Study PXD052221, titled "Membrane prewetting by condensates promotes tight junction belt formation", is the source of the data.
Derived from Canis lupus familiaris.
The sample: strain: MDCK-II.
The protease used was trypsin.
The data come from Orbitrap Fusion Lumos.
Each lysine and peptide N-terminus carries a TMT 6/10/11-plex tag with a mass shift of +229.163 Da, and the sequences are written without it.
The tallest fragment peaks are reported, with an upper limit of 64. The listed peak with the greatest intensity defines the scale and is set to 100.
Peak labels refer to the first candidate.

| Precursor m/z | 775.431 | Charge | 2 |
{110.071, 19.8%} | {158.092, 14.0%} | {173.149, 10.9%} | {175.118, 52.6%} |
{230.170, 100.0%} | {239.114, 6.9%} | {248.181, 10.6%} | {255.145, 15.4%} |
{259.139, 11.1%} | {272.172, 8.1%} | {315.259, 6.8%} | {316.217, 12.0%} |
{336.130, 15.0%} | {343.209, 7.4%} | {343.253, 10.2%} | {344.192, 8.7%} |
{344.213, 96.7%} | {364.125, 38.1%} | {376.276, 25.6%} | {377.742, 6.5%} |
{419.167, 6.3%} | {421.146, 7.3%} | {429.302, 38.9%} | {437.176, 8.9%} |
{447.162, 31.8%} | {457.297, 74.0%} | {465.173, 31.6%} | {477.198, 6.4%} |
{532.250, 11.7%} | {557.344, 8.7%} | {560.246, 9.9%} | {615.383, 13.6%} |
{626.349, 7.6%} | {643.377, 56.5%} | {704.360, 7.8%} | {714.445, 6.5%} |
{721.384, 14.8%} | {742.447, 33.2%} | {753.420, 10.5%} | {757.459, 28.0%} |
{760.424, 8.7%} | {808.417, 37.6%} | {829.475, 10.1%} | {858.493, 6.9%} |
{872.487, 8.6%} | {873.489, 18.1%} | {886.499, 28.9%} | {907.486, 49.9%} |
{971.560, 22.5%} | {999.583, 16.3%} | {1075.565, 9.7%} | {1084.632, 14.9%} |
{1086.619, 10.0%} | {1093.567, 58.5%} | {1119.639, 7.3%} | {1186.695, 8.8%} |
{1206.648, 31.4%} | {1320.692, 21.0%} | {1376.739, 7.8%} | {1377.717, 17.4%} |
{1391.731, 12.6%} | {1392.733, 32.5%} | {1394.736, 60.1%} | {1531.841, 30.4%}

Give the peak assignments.
- y1-NH3, 158.09
- y1, 175.12
- cleaved tag, 230.17
- y2-NH3, 259.14
- a1, 316.22
- b1, 344.21
- a2, 429.30
- b2, 457.30
- a3, 615.38
- b3-NH3, 626.35
- b3, 643.38
- y7-NH3, 704.36
- a4, 714.45
- y7, 721.38
- b4, 742.45
- y8, 808.42
- b5, 829.48
- b6, 886.50
- y9, 907.49
- b7, 999.58
- b8, 1086.62
- y10, 1093.57
- y11, 1206.65

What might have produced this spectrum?
NLWVSGLSSTTR [99%]

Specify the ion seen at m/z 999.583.
m/z 999.583 is identified as b7, representing the first 7 residues (NLWVSGL), charge 1+.

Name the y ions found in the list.
y1, y7, y8, y9, y10 and y11.

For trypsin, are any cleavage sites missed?
It has none.

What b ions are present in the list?
b1, b2, b3, b4, b5, b6, b7 and b8.